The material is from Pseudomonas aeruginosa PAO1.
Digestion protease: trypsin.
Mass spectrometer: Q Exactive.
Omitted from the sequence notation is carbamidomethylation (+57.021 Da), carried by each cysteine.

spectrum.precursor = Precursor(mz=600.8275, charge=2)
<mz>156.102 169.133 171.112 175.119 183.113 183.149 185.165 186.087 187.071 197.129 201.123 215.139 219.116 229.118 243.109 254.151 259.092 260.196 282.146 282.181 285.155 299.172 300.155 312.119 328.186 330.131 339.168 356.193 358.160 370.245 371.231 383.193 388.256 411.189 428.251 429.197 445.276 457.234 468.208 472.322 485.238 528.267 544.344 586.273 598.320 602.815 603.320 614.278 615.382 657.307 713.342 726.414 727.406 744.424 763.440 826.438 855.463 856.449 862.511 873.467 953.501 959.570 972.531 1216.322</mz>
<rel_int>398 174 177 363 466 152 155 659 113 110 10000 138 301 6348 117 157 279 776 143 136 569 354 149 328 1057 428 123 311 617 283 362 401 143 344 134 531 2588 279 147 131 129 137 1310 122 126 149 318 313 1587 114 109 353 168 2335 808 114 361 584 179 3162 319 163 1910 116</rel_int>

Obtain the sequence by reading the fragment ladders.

A neutral mass of 1199.640 Da follows from the precursor at m/z 600.8275 with charge 2+.

y series (read from the C-terminus; start 19.018, water plus a proton):
y2 260.196: +241.178 = a gap (could be K + L/I, in either order)
y3 388.256: +128.060 = Q
y4 445.276: +57.020 = G
y5 544.344: +99.068 = V
y6 615.382: +71.038 = A
y7 744.424: +129.042 = E
y8 873.467: +129.043 = E
y9 972.531: +99.064 = V
Between the last y ion and the whole peptide (MH+): 228.12 = a gap (could be D + L/I, or E + V, in either order)

Beginning at a proton (1.007), read the b ions from the N-terminus:
b2 229.118: +228.111 = a gap (could be D + L/I, or E + V, or M + P, in either order)
b3 328.186: +99.068 = V
b5 586.273: +258.087 = perhaps E + E
b6 657.307: +71.034 = A

Reading, N- to C-terminus: {228.111}VEEAVGQ{241.178} (unresolved stretches are given as masses).

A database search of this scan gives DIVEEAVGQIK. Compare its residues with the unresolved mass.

Gap 228.111 -> DI (228.111)
Gap 241.178 -> IK (241.179)
Whole peptide: calculated 1199.640 Da, measured 1199.640.

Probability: 99%
Marked peaks: 201.123: a2, 229.118: b2, 873.467: y8, 445.276: y4, 744.424: y7, 972.531: y9, 615.382: y6, 544.344: y5, 328.186: b3, 260.196: y2, 186.087: internal GQ, 358.160: internal VEE, 285.155: internal VGQ, 429.197: internal VEEA, 330.131: internal EEA, 371.231: y3-NH3, 855.463: y8-H2O, 299.172: internal GQI, 726.414: y7-H2O, 312.119: internal EEA-H2O, 356.193: internal AVGQ, 370.245: y3-H2O, 259.092: internal EE, 171.112: internal AV, 300.155: internal EAV, 388.256: y3, 282.146: internal EAV-H2O, 428.251: y4-NH3, 586.273: b5, 657.307: b6